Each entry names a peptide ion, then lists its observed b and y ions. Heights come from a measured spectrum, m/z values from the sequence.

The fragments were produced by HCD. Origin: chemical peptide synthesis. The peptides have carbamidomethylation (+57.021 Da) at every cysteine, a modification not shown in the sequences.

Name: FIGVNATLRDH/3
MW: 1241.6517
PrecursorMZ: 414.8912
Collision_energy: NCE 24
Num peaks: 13
156.077 10 y1
261.160 10 b2
271.104 2 y2
356.690 1 y6++
413.712 22 y7++
427.205 3 y3
463.246 5 y8++
491.757 100 y9++
540.289 10 y4
548.299 14 y10++
641.337 12 y5
712.374 7 y6
826.417 11 y7

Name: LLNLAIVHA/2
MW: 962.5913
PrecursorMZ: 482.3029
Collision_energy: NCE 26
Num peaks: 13
227.114 35 y2
227.175 42 b2
326.182 20 y3
341.218 30 b3
369.219 3 y7++
425.761 3 y8++
439.266 17 y4
454.302 3 b4
510.303 46 y5
525.340 3 b5
623.388 22 y6
737.430 100 y7
850.515 14 y8

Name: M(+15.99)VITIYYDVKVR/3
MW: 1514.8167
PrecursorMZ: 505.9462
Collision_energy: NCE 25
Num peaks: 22
175.119 4 y1
247.111 30 b2
251.179 18 y4++
274.187 4 y2
308.692 2 y5++
360.195 16 b3
390.224 7 y6++
402.282 7 y3
461.243 3 b4
471.756 33 y7++
501.351 8 y4
528.298 26 y8++
574.327 2 b5
578.822 71 y9++
616.378 17 y5
635.364 100 y10++
684.898 10 y11++
737.390 2 b6
779.441 20 y6
942.504 22 y7
1055.588 6 y8
1156.636 2 y9

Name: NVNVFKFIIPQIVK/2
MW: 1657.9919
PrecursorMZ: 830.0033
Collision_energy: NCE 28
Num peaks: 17
147.113 6 y1
214.119 30 b2
246.181 9 y2
359.265 6 y3
487.324 3 y4
584.377 100 y5
697.461 37 y6
702.393 22 b6
723.448 11 y12++
772.982 18 y13++
810.545 31 y7
849.462 12 b7
957.613 74 y8
962.546 18 b8
1075.630 33 b9
1413.825 4 b12
1445.888 4 y12

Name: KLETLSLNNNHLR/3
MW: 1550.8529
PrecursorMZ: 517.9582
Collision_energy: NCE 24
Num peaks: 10
384.199 14 y6++
484.257 29 y8++
539.305 14 y4
540.799 14 y9++
591.323 43 y10++
653.348 29 y5
655.844 100 y11++
672.393 14 b6
712.386 100 y12++
767.391 29 y6

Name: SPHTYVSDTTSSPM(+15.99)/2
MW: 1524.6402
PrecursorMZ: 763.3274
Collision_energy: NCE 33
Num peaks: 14
166.053 12 y1
185.092 2 b2
263.106 100 y2
322.151 3 b3
350.138 9 y3
423.199 3 b4
586.262 3 b5
685.330 5 b6
772.362 1 b7
887.389 4 b8
988.437 2 b9
1089.485 2 b10
1176.517 1 b11
1263.549 3 b12

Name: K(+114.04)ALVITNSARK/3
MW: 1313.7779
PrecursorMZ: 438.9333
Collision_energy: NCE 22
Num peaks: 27
147.113 4 y1
231.145 7 y4++
263.671 4 b4++
288.167 19 y5++
303.214 2 y2
314.182 14 b2
320.213 3 b5++
338.690 53 y6++
370.737 10 b6++
374.251 17 y3
395.233 54 y7++
427.266 59 b3
427.758 2 b7++
444.767 29 y8++
461.283 47 y4
471.274 4 b8++
501.309 83 y9++
526.335 100 b4
536.827 45 y10++
575.326 84 y5
584.844 5 b10++
639.419 68 b5
676.374 71 y6
740.466 12 b6
789.458 17 y7
854.509 2 b7
888.526 3 y8

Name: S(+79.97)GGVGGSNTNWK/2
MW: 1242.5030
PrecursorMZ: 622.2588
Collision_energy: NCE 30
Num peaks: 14
147.113 7 y1
225.027 12 b2
282.049 22 b3
333.192 8 y2
381.117 3 b4
447.235 5 y3
481.738 9 y9++
548.283 4 y4
662.326 5 y5
749.358 8 y6
806.379 21 y7
863.401 100 y8
962.469 31 y9
1019.490 2 y10

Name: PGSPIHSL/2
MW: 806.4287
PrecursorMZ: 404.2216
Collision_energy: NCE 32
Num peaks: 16
110.071 100 immonium H
132.102 10 y1
155.081 41 b2
219.134 19 y2
242.114 33 b3
283.668 3 y5++
295.158 27 b6++
338.674 12 b7++
339.166 18 b4
356.193 66 y3
452.250 40 b5
469.277 4 y4
566.330 23 y5
589.309 4 b6
653.362 8 y6
710.383 23 y7

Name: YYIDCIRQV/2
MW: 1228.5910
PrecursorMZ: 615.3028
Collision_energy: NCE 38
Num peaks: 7
327.134 19 b2
402.246 11 y3
515.330 11 y4
675.361 70 y5
790.388 94 y6
903.472 100 y7
1066.535 24 y8

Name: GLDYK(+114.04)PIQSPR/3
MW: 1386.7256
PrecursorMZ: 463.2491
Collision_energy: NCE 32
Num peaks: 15
171.113 12 b2
175.119 5 y1
272.172 7 y2
286.140 9 b3
349.203 7 y6++
359.204 20 y3
449.203 1 b4
470.272 9 y7++
487.262 43 y4
551.804 1 y8++
600.346 12 y5
691.341 5 b5
697.399 100 y6
788.394 2 b6
939.537 3 y7

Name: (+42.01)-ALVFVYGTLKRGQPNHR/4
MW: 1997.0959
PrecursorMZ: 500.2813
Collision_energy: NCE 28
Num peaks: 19
175.119 4 y1
227.139 29 b2
326.207 9 b3
421.906 3 y11+++
432.731 2 y7++
476.260 28 y12+++
496.778 3 y8++
509.283 26 y13+++
523.274 2 y4
553.320 4 y9++
558.306 88 y14+++
591.329 33 y15+++
603.844 4 y10++
629.023 5 y16+++
632.355 34 y11++
713.887 100 y12++
763.421 35 y13++
836.955 18 y14++
886.489 1 y15++

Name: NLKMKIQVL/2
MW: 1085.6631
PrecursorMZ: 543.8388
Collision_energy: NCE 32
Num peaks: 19
132.102 30 y1
228.134 60 b2
231.170 46 y2
356.229 13 b3
359.229 10 y3
364.728 12 b6++
428.757 12 b7++
430.275 34 y7++
472.313 4 y4
478.292 30 b8++
486.817 15 y8++
487.270 27 b4
615.365 13 b5
728.449 77 b6
731.448 59 y6
856.507 27 b7
859.543 100 y7
955.576 4 b8
972.627 3 y8

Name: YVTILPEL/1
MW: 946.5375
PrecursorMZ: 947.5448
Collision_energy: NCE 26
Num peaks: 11
261.145 2 y2
263.139 9 b2
358.197 100 y3
364.187 30 b3
471.281 37 y4
477.271 62 b4
584.365 3 y5
590.355 37 b5
685.413 1 y6
687.408 3 b6
816.450 3 b7